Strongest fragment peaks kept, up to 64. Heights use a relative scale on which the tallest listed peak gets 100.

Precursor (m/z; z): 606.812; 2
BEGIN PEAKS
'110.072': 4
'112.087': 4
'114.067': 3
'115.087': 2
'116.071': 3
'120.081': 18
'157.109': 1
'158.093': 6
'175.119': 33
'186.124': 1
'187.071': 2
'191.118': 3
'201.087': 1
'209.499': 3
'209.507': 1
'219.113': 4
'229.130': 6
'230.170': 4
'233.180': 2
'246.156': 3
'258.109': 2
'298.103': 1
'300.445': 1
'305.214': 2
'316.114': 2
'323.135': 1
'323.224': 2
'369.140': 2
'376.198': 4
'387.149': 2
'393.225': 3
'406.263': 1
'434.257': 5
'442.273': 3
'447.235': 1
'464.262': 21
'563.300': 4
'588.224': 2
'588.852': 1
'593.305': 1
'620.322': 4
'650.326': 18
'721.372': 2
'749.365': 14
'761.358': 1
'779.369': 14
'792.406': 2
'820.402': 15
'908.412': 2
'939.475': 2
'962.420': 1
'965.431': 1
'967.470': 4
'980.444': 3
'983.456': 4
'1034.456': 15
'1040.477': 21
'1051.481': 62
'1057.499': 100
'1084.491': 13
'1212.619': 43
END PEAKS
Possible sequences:
1. [TMTpro]-EEGEAFAR: very strong
Modifications: a TMTpro tag on the N-terminus
Elemental formula: C46[13C]7H82N12[15N]2O18
Explained intensity: 47%
Cleavages seen: 7 of 7
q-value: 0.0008
Neutral mass: 1211.609 Da
Residues the ladder does not order: none
Peak assignments:
- parent, 1212.619
- y1, 175.119
- y4, 464.262
- imm(F), 120.081
- y6, 650.326
- b5, 820.402
- y7, 779.369
- b4, 749.365
- y2-NH3, 229.130
- y1-NH3, 158.093
- b1, 434.257
- b3, 620.322
- y3-NH3, 376.198
- imm(R-NH3), 112.087
- b6, 967.470
- b2, 563.300
- y2, 246.156
- y3, 393.225
- int. EGE, 316.114
- int. GEA, 258.109
- a4, 721.372
- a6, 939.475
- tag ion, 305.214
- a5, 792.406
- int. EGEA, 387.149
- y4-NH3, 447.235
- y1-H2O, 157.109
- a1, 406.263
- int. EGE-H2O, 298.103
- y5, 593.305
- y7-H2O, 761.358

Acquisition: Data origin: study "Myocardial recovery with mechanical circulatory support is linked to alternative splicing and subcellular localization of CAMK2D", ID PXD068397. Taxon: Homo sapiens. Protease used: trypsin. Measurements were performed with Q Exactive HF-X as the instrument. Fragment m/z values are singly charged equivalents where a charge could be assigned, and as recorded otherwise.